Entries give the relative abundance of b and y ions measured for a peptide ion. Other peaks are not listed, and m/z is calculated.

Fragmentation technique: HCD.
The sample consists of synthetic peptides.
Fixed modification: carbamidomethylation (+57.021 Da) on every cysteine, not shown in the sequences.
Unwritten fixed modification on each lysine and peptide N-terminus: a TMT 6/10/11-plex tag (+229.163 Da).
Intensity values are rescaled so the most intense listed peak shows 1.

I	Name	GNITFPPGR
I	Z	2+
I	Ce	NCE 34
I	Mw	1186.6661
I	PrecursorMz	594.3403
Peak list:
175.119 [0.77] y1,
287.192 [0.15] b1,
329.193 [0.10] y3,
401.235 [0.26] b2,
426.246 [0.60] y4,
514.319 [0.21] b3,
573.314 [0.27] y5,
615.366 [0.58] b4,
674.362 [0.32] y6,
762.435 [1.00] b5,
787.446 [0.33] y7,
901.489 [0.08] y8

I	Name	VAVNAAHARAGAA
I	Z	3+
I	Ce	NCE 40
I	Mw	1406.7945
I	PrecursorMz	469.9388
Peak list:
161.092 [0.05] y2,
289.151 [0.04] y4,
327.178 [0.37] y7²⁺,
329.239 [0.32] b1,
400.276 [0.96] b2,
445.252 [0.23] y5,
499.344 [0.75] b3,
516.289 [0.69] y6,
560.333 [0.03] b9²⁺,
613.387 [1.00] b4,
624.362 [0.04] b11²⁺,
653.348 [0.70] y7,
684.424 [0.35] b5,
724.385 [0.24] y8,
755.461 [0.16] b6,
795.422 [0.08] y9,
909.465 [0.08] y10

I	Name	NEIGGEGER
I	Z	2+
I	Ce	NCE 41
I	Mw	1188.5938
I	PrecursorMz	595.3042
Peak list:
175.119 [1.00] y1,
344.213 [0.35] b1,
361.183 [0.58] y3,
473.256 [0.84] b2,
586.340 [0.12] b3,
604.269 [0.34] y6,
643.361 [0.18] b4,
700.383 [0.36] b5,
717.353 [0.45] y7,
829.425 [0.37] b6,
886.447 [0.17] b7,
1015.489 [0.33] b8

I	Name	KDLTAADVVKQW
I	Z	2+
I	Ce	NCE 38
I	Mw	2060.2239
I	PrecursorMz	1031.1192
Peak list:
333.156 [0.02] y2,
529.834 [0.02] b6²⁺,
587.348 [0.35] b7²⁺,
587.428 [0.34] b1,
636.882 [0.15] b8²⁺,
686.416 [0.06] b9²⁺,
690.414 [0.57] y3,
702.455 [1.00] b2,
789.482 [0.21] y4,
815.539 [0.17] b3,
865.045 [0.55] b10²⁺,
888.550 [0.40] y5,
916.587 [0.19] b4,
929.074 [0.29] b11²⁺,
987.624 [0.19] b5,
1003.577 [0.09] y6,
1058.661 [0.13] b6,
1074.615 [0.10] y7,
1145.652 [0.09] y8,
1173.688 [0.90] b7,
1246.699 [0.07] y9,
1272.756 [0.28] b8,
1359.783 [0.11] y10,
1371.825 [0.21] b9,
1474.810 [0.07] y11

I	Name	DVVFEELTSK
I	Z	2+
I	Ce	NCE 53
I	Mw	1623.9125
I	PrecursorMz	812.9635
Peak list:
345.197 [1.00] b1,
376.276 [0.04] y1,
444.266 [0.25] b2,
463.308 [0.03] y2,
543.334 [0.11] b3,
564.355 [0.01] y3,
690.402 [0.03] b4,
819.445 [0.02] b5

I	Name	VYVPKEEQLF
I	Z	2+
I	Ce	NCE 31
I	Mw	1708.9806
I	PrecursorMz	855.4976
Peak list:
166.086 [0.01] y1,
279.170 [0.01] y2,
329.239 [0.49] b1,
492.302 [0.55] b2,
523.344 [0.09] b5²⁺,
560.316 [0.02] y7²⁺,
587.865 [0.22] b6²⁺,
591.370 [0.72] b3,
652.387 [0.45] b7²⁺,
716.416 [1.00] b8²⁺,
772.958 [0.80] b9²⁺,
1022.572 [0.04] y6,
1119.625 [1.00] y7,
1174.724 [0.01] b6,
1218.693 [0.18] y8,
1303.766 [0.02] b7,
1381.756 [0.38] y9

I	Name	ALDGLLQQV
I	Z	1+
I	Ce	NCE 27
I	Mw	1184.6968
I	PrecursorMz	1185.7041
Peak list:
246.145 [0.02] y2,
301.207 [0.10] b1,
374.203 [0.02] y3,
414.291 [0.19] b2,
487.287 [0.02] y4,
529.318 [1.00] b3,
586.340 [0.13] b4,
699.424 [0.62] b5,
812.508 [0.86] b6,
885.504 [0.05] y8,
940.567 [0.70] b7,
1068.625 [0.62] b8

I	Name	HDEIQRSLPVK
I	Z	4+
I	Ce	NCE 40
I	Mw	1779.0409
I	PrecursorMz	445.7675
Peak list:
184.118 [0.18] b1²⁺,
241.632 [0.17] b2²⁺,
286.702 [0.04] y3²⁺,
306.153 [0.16] b3²⁺,
336.852 [0.16] b6³⁺,
362.695 [0.02] b4²⁺,
365.863 [0.09] b7³⁺,
367.229 [0.24] b1,
376.276 [1.00] y1,
426.724 [0.03] b5²⁺,
464.811 [0.01] y6²⁺,
475.344 [0.40] y2,
482.256 [0.32] b2,
504.775 [0.41] b6²⁺,
528.840 [0.08] y7²⁺,
548.291 [0.41] b7²⁺,
572.397 [0.23] y3,
585.382 [0.05] y8²⁺,
604.833 [0.13] b8²⁺,
611.299 [0.23] b3,
649.903 [0.02] y9²⁺,
685.481 [0.01] y4,
724.383 [0.08] b4,
772.513 [0.02] y5,
852.441 [0.04] b5

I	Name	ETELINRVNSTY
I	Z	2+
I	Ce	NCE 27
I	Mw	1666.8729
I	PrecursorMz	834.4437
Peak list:
182.081 [0.09] y1,
283.129 [0.09] y2,
359.213 [0.55] b1,
460.260 [0.18] b2,
543.311 [0.36] b7²⁺,
589.303 [0.64] b3,
592.845 [0.18] b8²⁺,
649.867 [0.27] b9²⁺,
693.383 [0.27] b10²⁺,
702.387 [0.45] b4,
739.373 [0.09] y6,
743.907 [1.00] b11²⁺,
815.471 [0.64] b5,
853.416 [0.27] y7,
929.514 [0.18] b6,
966.500 [0.27] y8,
1079.584 [0.36] y9,
1208.627 [0.27] y10,
1309.675 [0.55] y11

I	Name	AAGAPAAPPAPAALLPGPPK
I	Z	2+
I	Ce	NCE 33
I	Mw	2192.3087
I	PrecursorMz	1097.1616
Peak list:
301.207 [0.05] b1,
372.244 [0.05] b2,
376.276 [0.06] y1,
429.266 [0.11] b3,
473.328 [0.05] y2,
500.303 [0.41] b4,
570.381 [0.27] y3,
597.356 [0.03] b5,
627.403 [0.07] y4,
668.393 [0.26] b6,
724.456 [1.00] y5,
727.950 [0.26] y13²⁺,
739.430 [0.74] b7,
836.483 [0.03] b8,
837.540 [0.11] y6,
847.514 [0.02] y16²⁺,
950.624 [0.02] y7,
1004.573 [0.08] b10,
1021.661 [0.02] y8,
1172.662 [0.01] b12,
1189.751 [0.07] y10,
1243.700 [0.02] b13,
1260.788 [0.01] y11,
1356.784 [0.04] b14,
1357.840 [0.04] y12,
1454.893 [0.15] y13,
1469.868 [0.07] b15,
1694.020 [0.02] y16

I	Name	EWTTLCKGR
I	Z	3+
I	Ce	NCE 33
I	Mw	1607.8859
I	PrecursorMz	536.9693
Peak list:
175.119 [0.78] y1,
232.140 [0.08] y2,
295.203 [0.08] y3²⁺,
359.213 [0.62] b1,
375.218 [0.16] y4²⁺,
431.760 [0.08] y5²⁺,
482.284 [0.16] y6²⁺,
532.808 [0.32] y7²⁺,
545.292 [0.35] b2,
625.847 [1.00] y8²⁺,
646.340 [0.27] b3,
689.384 [0.43] b7²⁺,
717.894 [0.62] b8²⁺,
747.387 [0.49] b4,
749.429 [0.14] y4,
860.472 [0.14] b5

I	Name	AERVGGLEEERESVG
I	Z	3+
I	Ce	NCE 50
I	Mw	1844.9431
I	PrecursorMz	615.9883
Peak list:
175.108 [0.25] y2,
293.679 [0.36] b3²⁺,
301.207 [1.00] b1,
371.724 [0.06] b5²⁺,
400.235 [0.21] b6²⁺,
430.250 [0.89] b2,
456.777 [0.21] b7²⁺,
521.298 [0.65] b8²⁺,
547.283 [0.38] y5,
585.819 [0.40] b9²⁺,
650.341 [0.28] b10²⁺,
676.326 [0.40] y6,
805.369 [0.18] y7,
934.411 [0.12] y8,
1104.517 [0.08] y10,
1260.607 [0.08] y12,
1299.674 [0.08] b10

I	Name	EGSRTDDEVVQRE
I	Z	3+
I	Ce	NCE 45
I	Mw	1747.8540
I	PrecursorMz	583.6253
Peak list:
148.060 [0.10] y1,
304.162 [0.13] y2,
330.187 [0.15] b4²⁺,
359.213 [0.19] b1,
380.711 [0.04] b5²⁺,
416.234 [0.14] b2,
432.220 [0.19] y3,
438.225 [0.51] b6²⁺,
495.230 [0.03] y8²⁺,
495.738 [1.00] b7²⁺,
503.266 [0.20] b3,
531.289 [0.35] y4,
560.259 [0.90] b8²⁺,
609.794 [0.34] b9²⁺,
630.357 [0.44] y5,
659.328 [0.11] b10²⁺,
695.831 [0.08] y12²⁺,
723.357 [0.07] b11²⁺,
759.400 [0.26] y6,
760.415 [0.11] b5,
874.427 [0.15] y7,
875.442 [0.08] b6,
989.453 [0.06] y8,
990.469 [0.06] b7,
1090.501 [0.06] y9,
1119.512 [0.03] b8,
1218.580 [0.01] b9